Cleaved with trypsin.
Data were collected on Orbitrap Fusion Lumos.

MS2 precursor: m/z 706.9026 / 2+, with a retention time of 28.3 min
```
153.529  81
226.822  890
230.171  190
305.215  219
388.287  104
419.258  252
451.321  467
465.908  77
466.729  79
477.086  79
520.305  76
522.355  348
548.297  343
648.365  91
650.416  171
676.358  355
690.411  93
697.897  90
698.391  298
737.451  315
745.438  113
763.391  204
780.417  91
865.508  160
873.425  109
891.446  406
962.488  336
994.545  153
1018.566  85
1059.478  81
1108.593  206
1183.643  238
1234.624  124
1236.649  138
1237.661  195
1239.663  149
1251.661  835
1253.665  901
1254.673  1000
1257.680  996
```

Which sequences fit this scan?
#1 (tmtpro)-NEQSQAK(tmtpro) | 99%

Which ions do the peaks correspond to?
m/z 305.215: intact tag
m/z 419.258: b1
m/z 451.321: y1
m/z 520.305: a2
m/z 522.355: y2
m/z 548.297: b2
m/z 648.365: a3
m/z 650.416: y3
m/z 676.358: b3
m/z 697.897: parent-H2O 2+
m/z 698.391: parent-NH3 2+
m/z 737.451: y4
m/z 763.391: b4
m/z 865.508: y5
m/z 891.446: b5
m/z 962.488: b6
m/z 994.545: y6